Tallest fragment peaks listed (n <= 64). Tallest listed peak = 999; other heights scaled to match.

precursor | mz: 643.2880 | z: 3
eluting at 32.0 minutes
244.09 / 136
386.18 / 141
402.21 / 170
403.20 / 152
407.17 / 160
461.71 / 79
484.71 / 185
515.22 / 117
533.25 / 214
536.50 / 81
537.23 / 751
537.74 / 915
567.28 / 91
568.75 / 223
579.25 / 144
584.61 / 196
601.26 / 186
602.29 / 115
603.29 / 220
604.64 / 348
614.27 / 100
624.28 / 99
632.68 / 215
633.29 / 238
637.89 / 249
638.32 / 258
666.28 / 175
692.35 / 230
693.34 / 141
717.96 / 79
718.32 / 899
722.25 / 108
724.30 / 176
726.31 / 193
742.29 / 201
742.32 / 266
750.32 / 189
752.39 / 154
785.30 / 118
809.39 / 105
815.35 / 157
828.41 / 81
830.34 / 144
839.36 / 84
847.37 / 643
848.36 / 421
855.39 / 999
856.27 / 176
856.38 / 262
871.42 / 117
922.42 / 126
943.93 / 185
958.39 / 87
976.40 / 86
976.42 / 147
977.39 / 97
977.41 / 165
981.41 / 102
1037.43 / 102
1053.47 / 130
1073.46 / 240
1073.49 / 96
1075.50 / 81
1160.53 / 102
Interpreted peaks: 403.20 is y3; 718.32 is y5; 847.37 is y6; 976.40 is y7; 1073.46 is y8; 537.23 is y8^2; 614.27 is b5; 742.32 is b6; 855.39 is b7; 386.18 is y3-NH3; 515.22 is y4-NH3; 830.34 is y6-NH3; 958.39 is y7-H2O; 724.30 is b6-H2O; 579.25 is int PHESQ; 537.74 is y8^2+i
Possible identities:
* YPHESQLPEEWENNR, 99%
PTMs: none | Elemental formula: C84H118N24O29 | Calculated mass: 1926.8497 Da | Precursor error: -3.9 ppm | Bond coverage: 7 of 14 | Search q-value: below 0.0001 | From protein: Inactive carboxypeptidase-like protein X2 (CPXM2, Q8N436) | Residues: 616-630 | Protein's organism: Homo sapiens | Stretches of unproven order: Y1-S5, W11-E12, N13-R15

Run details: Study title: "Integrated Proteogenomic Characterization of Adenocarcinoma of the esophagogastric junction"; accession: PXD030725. Sample organism: Homo sapiens. Sample conditions: material: esophagogastric junction tissue. Digestion protease: trypsin. Measurements were performed with autoflex as the instrument.